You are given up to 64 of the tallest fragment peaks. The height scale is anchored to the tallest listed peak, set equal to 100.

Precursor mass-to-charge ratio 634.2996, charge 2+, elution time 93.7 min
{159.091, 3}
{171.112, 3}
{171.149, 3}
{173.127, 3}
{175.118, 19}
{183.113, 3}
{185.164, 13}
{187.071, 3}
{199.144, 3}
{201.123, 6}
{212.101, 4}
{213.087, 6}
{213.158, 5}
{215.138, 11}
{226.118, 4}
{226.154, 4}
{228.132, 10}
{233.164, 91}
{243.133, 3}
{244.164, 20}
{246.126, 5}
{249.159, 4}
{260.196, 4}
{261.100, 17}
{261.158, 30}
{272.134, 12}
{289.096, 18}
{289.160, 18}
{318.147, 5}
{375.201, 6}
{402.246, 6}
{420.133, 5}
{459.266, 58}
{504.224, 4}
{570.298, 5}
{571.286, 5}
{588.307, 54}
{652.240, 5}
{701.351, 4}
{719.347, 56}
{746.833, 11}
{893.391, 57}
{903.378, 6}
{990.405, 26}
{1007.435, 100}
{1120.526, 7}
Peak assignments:
- 175.118: y1
- 289.160: y2
- 402.246: y3
- 459.266: y4
- 588.307: y5
- 719.347: y6
- 893.391: y7
- 1007.435: y8
- 504.224: y8^2
- 1120.526: y9
- 261.158: b2
- 375.201: b3
- 272.134: y2-17
- 570.298: y5-18
- 571.286: y5-17
- 990.405: y8-17
- 233.164: a2
- 171.112: internal GI
- 187.071: internal EG
- 228.132: internal LN
- 261.100: internal NC[Propionamide]-28
- 289.096: internal NC[Propionamide]
- 420.133: internal NC[Propionamide]M
Peptide call: FLNC[Propionamide]MEGINR
Conf.: probable
Alternative assignments: none close
Molecular formula: C53H86N16O16S2; Theoretical neutral mass: 1266.5849 Da; Error: -0.2 ppm; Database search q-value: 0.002; Measured neutral mass: 1266.585 Da; Order taken from the database: none

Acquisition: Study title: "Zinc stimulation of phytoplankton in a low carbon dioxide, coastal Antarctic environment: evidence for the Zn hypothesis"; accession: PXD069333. Experimental condition: organism: marine phytoplankton community (marine metagenome); material: seawater particulate biomass on GFF filter; setting: coastal Antarctic surface ocean, shipboard incubation. Protease for the digest: trypsin. Instrument for these spectra: Orbitrap Fusion.